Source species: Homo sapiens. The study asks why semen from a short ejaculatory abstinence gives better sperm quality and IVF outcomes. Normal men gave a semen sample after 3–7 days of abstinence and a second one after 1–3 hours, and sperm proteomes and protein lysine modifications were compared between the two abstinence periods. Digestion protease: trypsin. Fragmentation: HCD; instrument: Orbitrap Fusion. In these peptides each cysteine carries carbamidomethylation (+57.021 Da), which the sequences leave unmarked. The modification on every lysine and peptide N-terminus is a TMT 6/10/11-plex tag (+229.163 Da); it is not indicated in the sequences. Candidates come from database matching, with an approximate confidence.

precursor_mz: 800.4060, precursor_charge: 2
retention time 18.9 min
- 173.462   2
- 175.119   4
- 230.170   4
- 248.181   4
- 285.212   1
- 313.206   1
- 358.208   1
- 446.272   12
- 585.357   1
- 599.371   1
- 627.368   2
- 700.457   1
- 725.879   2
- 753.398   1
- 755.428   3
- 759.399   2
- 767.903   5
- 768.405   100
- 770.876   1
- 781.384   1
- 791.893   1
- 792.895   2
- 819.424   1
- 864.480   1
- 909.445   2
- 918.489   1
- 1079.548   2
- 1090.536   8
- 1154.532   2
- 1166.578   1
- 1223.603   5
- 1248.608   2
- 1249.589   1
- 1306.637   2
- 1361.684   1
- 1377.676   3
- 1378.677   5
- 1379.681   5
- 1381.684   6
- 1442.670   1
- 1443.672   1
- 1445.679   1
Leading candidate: M[Oxidation]GSGIQYGDASLR (prob. 99%)
Mass error: +3.1 ppm
Intensity explained: 75%
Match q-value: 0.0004
Observed mass: 1598.797 Da
Residues the ladder does not order: G4-I5, Y7-D9, A10-L12
Peaks accounted for:
- 173.462   2 = ?
- 175.119   4 = y1
- 230.170   4 = cleaved tag
- 248.181   4 = ?
- 285.212   1 = ?
- 313.206   1 = ?
- 358.208   1 = y3-NH3
- 446.272   12 = y4
- 585.357   1 = ?
- 599.371   1 = ?
- 627.368   2 = b5-CH4SO
- 700.457   1 = ?
- 725.879   2 = ?
- 753.398   1 = ?
- 755.428   3 = b6-CH4SO
- 759.399   2 = ?
- 767.903   5 = ?
- 768.405   100 = parent-CH4SO^2
- 770.876   1 = ?
- 781.384   1 = y7
- 791.893   1 = parent-NH3^2
- 792.895   2 = ?
- 819.424   1 = b6
- 864.480   1 = ?
- 909.445   2 = y8
- 918.489   1 = b7-CH4SO
- 1079.548   2 = y10
- 1090.536   8 = b9-CH4SO
- 1154.532   2 = b9
- 1166.578   1 = y11
- 1223.603   5 = y12
- 1248.608   2 = b11-CH4SO
- 1249.589   1 = ?
- 1306.637   2 = ?
- 1361.684   1 = b12-CH4SO
- 1377.676   3 = ?
- 1378.677   5 = ?
- 1379.681   5 = ?
- 1381.684   6 = ?
- 1442.670   1 = ?
- 1443.672   1 = ?
- 1445.679   1 = ?